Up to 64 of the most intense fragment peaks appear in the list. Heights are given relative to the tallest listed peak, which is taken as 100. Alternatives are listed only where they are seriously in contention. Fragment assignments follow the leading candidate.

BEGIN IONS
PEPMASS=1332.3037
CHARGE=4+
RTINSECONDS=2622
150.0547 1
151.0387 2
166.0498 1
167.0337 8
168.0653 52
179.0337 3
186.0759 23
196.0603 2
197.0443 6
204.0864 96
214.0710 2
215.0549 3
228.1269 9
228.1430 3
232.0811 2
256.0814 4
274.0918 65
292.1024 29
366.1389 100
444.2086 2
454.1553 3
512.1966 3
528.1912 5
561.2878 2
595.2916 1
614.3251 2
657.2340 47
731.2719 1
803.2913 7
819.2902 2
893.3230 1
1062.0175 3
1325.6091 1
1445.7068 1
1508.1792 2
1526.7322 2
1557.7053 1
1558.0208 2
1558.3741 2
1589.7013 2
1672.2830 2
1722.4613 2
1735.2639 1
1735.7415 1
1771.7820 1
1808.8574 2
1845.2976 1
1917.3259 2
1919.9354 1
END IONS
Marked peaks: no ion series assigned
Leading candidate: unknown

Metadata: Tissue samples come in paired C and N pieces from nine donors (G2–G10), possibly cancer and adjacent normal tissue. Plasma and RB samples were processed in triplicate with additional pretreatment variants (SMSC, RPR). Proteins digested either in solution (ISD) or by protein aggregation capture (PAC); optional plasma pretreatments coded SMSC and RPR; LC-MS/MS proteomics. Conditions of this sample: material: serum. Proteins were cut into peptides with trypsin. Spectra were acquired by HCD fragmentation.